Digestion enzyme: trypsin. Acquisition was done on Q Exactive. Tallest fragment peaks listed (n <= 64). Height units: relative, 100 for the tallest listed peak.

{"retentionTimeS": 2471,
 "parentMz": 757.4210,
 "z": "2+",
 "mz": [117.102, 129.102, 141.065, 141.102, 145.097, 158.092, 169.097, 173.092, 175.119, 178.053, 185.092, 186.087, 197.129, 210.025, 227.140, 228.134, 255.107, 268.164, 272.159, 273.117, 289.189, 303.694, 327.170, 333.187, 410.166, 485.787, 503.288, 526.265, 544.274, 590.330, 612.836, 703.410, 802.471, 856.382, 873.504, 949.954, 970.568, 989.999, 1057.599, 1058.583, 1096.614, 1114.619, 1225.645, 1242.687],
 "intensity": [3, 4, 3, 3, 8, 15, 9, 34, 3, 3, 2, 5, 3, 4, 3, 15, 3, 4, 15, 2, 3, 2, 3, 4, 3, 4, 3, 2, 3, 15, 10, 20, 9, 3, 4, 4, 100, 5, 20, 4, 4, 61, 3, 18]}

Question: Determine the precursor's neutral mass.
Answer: Computed: 1512.827 Da. Method: (m/z − 1.00728) × 2.

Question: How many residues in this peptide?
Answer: It has 16 residues.

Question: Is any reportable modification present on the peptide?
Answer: No reportable modification.

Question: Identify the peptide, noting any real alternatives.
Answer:
  TAVQGSPAVLSAVTGR (confident)

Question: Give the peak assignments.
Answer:
y1+: 175.119
y3+: 333.187
y5+: 503.288
y6+: 590.330
y7+: 703.410
y8+: 802.471
y9+: 873.504
y10+: 970.568
y10++: 485.787
y11+: 1057.599
y12+: 1114.619
y13+: 1242.687
b2+: 173.092
b3+: 272.159
b6+: 544.274
y1-NH3+: 158.092
y12-H2O+: 1096.614
y13-NH3+: 1225.645
y13-H2O++: 612.836
b6-H2O+: 526.265
a2+: 145.097
int(PA-CO): 141.102
int(PA): 169.097
int(SP): 185.092
int(QG): 186.087
int(VQ): 228.134
int(QGS-H2O): 255.107
int(PAV): 268.164
int(QGS): 273.117